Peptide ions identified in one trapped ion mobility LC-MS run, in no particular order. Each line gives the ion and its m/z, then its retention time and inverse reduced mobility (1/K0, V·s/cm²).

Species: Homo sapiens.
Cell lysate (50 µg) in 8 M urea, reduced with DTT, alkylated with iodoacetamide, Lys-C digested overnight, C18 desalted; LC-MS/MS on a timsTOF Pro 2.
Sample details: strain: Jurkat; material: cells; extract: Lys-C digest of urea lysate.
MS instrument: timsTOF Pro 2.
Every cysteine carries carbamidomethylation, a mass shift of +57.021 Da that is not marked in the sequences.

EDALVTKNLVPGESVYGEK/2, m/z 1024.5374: 31.6 min, 1/K0 1.183
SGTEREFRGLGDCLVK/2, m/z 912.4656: 27.1 min, 1/K0 1.148
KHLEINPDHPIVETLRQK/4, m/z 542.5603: 24.5 min, 1/K0 0.869
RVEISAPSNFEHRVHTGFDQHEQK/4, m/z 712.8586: 24.4 min, 1/K0 0.969
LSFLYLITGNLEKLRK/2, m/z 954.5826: 47.0 min, 1/K0 1.222
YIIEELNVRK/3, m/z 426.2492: 29.5 min, 1/K0 0.750
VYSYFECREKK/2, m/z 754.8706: 20.9 min, 1/K0 1.024
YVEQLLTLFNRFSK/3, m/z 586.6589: 46.4 min, 1/K0 0.888
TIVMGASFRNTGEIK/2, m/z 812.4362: 28.4 min, 1/K0 1.120
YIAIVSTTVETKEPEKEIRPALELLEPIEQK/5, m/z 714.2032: 40.6 min, 1/K0 1.029